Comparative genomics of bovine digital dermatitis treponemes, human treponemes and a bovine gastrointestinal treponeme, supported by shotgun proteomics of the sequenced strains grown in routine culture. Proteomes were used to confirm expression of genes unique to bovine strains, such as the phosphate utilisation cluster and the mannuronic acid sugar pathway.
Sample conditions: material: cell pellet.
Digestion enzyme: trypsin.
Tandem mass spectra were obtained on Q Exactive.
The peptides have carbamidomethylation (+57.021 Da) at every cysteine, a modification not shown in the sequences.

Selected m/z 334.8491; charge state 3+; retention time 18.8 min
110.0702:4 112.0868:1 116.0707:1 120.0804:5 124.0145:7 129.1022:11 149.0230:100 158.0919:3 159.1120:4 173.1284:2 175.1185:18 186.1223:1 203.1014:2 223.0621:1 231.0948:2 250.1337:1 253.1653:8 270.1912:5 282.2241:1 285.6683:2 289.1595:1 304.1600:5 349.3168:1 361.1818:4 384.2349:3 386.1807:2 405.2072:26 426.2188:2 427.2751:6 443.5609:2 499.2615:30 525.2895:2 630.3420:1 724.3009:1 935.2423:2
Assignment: LRNDVTER (0.99)
Modifications: none
Monoisotopic mass: 1001.5254 Da
Precursor mass error: +0.1 ppm
Share of listed intensity explained: 38%
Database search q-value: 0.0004
Assignments:
499.2615 → b4
405.2072 → y3
175.1185 → y1
253.1653 → b2-NH3
304.1600 → y2
270.1912 → b2
158.0919 → y1-NH3
384.2349 → b3
250.1337 → b4 2+
112.0868 → imm. R-NH3